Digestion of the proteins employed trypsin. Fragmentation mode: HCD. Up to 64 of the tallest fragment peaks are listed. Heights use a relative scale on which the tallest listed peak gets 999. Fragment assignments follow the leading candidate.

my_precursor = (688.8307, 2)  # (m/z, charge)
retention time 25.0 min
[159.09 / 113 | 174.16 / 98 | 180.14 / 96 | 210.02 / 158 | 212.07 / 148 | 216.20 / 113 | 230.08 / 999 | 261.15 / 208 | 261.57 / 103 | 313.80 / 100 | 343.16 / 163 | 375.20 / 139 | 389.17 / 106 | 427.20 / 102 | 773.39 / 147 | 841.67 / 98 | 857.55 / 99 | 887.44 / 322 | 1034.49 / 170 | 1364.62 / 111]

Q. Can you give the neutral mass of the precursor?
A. Applying (m/z − 1.00728) × 2 yields 1375.647 Da.

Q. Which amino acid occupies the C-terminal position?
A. The residue is lysine (K).

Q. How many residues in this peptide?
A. The peptide has 12 residues.

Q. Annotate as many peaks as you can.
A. 261.15 [y2 +NK] | 375.20 [y3 +N] | 773.39 [y7] | 887.44 [y8 +N] | 230.08 [b2 +DN] | 343.16 [b3 +I] | 212.07 [b2-H2O]

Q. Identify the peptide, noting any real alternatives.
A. DNIFNGNNLNNK
Match probability: 0.99

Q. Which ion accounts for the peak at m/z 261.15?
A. For m/z 261.15, the assignment is y2: the last 2 residues (NK), charge 1+.

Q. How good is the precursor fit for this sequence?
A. The expected m/z is 688.8313, making the error -0.9 ppm.